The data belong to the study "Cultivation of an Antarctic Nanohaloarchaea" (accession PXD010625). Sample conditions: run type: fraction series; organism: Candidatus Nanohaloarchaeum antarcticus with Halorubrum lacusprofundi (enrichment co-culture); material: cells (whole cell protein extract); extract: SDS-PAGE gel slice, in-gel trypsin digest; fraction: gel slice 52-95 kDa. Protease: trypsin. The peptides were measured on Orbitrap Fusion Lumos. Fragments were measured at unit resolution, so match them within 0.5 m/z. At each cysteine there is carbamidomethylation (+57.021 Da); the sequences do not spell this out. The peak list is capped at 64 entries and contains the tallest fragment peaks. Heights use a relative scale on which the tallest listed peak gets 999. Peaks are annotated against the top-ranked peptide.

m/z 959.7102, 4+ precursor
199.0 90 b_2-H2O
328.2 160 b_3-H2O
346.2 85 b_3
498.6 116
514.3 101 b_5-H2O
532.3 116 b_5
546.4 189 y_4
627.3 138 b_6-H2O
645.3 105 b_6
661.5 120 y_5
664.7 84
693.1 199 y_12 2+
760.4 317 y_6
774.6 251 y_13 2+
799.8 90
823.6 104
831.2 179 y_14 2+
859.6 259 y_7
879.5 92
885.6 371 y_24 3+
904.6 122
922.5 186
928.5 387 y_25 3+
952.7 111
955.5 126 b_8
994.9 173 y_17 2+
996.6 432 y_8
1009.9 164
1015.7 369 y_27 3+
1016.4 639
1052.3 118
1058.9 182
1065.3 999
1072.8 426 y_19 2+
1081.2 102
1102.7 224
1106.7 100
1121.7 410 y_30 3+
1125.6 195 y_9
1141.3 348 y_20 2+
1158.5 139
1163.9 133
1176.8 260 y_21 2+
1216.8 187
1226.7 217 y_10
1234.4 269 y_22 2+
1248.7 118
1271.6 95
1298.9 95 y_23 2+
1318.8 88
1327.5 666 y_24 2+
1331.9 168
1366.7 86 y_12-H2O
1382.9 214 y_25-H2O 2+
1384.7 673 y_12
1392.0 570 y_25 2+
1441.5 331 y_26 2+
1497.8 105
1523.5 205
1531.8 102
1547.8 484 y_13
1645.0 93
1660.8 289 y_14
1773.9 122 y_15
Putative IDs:
1. DTEEGLFYVEGEDAHGVTLLLYGTTEHVVDELER [0.99]
Mods: none; Calculated mass: 3834.8112 Da; Precursor mass error: +0.1 ppm; Share of listed intensity explained: 67%; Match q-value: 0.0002; Precursor neutral mass: 3834.812 Da; Order taken from the database: D1-E3, G16-V17, T18-L19, G23-T24, E31-R34